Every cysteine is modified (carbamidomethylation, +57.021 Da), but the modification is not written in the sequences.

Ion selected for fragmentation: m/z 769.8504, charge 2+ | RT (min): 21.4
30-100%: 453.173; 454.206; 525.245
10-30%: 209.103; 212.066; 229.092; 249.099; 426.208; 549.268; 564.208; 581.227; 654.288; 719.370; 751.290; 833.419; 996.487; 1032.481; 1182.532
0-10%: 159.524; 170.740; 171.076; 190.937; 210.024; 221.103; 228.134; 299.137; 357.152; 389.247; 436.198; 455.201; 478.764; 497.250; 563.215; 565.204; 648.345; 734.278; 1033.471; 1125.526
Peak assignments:
* 212.07 = b2-NH3
* 229.09 = b2
* 357.15 = b3
* 549.27 = y4
* 648.35 = y5
* 719.37 = y6
* 833.42 = y7
* 996.49 = y8
* 1125.53 = y9
* 1182.53 = y10
Peptide call: NNQGEYNAVCEIK, secure
Mods: only the fixed ones | Elemental formula: C63H99N19O24S | Error: +2.0 ppm | Backbone bonds with an ion: 8 of 12 | Measured neutral mass: 1537.686 Da

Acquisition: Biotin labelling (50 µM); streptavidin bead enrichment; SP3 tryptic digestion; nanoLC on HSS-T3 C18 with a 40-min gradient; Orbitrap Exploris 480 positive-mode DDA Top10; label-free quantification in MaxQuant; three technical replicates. Proteolytic enzyme: trypsin. Ion dissociation was performed by HCD.